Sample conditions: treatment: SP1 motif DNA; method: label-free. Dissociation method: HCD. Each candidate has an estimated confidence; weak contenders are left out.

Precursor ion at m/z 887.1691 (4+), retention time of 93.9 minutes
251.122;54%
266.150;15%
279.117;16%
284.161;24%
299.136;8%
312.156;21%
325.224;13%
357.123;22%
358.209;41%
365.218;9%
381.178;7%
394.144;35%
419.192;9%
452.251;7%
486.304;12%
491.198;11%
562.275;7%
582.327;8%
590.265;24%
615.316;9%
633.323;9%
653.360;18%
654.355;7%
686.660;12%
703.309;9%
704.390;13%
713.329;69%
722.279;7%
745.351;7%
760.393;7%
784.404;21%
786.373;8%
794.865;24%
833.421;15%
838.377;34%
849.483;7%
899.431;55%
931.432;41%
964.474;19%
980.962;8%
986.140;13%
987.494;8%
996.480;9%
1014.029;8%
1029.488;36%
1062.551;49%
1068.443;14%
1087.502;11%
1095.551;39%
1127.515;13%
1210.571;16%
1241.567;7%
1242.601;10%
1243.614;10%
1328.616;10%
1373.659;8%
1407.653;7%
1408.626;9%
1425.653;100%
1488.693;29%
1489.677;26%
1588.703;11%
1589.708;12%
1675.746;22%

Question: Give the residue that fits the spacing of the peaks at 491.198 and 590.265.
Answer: A difference of 99.067 is observed; it matches valine (V), residue mass 99.068.

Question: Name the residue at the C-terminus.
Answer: The residue is lysine (K).

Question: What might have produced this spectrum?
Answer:
* MFDPVPVKQEAMDPVSVSYPSNYMESMKPNK (secure)

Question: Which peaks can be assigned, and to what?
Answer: 1425.653 [y12], 713.329 [y12²⁺], 251.122 [a2], 931.432 [y16²⁺], 358.209 [y3], 1029.488 [y18²⁺], 394.144 [b3], 838.377 [y14²⁺], 1488.693 [b13], 794.865 [y13²⁺], 590.265 [b5], 284.161 [int. PVS], 1675.746 [y14], 312.156 [int. DPV], 653.360 [int. PVKQEA], 279.117 [b2], 266.150 [int. PVS-H2O], 833.421 [y7], 325.224 [int. PVK], 986.140 [y26³⁺], 1127.515 [y9], 486.304 [y4], 1589.708 [y13 13C], 686.660 [y18³⁺], 491.198 [b4], 1588.703 [y13], 633.323 [int. PVSVSY], 1408.626 [y12-NH3], 980.962 [y17²⁺], 1373.659 [b12], 299.136 [int. PSN], 582.327 [int. PVKQE], 722.279 [int. PSNYME], 1241.567 [y10], 1407.653 [y12-H2O]

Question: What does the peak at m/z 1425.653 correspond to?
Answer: The m/z 1425.653 peak is y12, meaning the last 12 residues (PSNYMESMKPNK), charge 1+.

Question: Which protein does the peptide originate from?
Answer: Krueppel-like factor 3 (KLF3, P57682), residues 3 to 33.

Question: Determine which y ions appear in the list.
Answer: y3, y4, y7, y9, y10, y12, y13, y14, y16, y17, y18 and y26.

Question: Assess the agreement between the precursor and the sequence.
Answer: The calculated m/z is 887.1669, so the error is +2.4 ppm.